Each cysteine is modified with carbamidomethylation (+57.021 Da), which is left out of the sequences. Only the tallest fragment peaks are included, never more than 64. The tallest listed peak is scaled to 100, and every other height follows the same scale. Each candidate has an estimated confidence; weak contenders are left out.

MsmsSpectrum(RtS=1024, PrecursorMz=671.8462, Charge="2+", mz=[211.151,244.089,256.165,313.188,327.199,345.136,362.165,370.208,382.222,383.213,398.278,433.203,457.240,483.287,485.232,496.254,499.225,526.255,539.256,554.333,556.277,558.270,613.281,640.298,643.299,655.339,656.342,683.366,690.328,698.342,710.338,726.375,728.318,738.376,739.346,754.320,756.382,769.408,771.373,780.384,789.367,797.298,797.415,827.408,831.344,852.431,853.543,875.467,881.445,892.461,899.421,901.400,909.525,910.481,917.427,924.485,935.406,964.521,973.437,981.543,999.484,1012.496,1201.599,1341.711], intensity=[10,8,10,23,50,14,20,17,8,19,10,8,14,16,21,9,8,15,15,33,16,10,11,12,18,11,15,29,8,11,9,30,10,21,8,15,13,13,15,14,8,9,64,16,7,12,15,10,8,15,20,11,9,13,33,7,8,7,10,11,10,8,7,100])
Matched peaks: 244.089 -> y_2-17; 256.165 -> b_3; 327.199 -> b_4; 345.136 -> y_3-17; 362.165 -> y_3; 433.203 -> y_4; 483.287 -> b_6; 554.333 -> b_7; 643.299 -> y_6-17; 683.366 -> b_8; 771.373 -> y_7-18; 780.384 -> b_9-17; 789.367 -> y_7; 797.415 -> b_9; 899.421 -> y_9-18; 910.481 -> b_10; 917.427 -> y_9; 964.521 -> b_11-17; 981.543 -> b_11; 999.484 -> y_10-17
Match: AIAAVGAENIATNQ
Conf.: confident
Runners-up: none
PTMs: none; Formula: C56H95N17O21; Precursor mass error: -8.2 ppm; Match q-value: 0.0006; Measured neutral mass: 1341.678 Da; Peptide ends: one end was not made by the enzyme

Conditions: Digestion enzyme: trypsin. Instrument of acquisition: timsTOF Pro.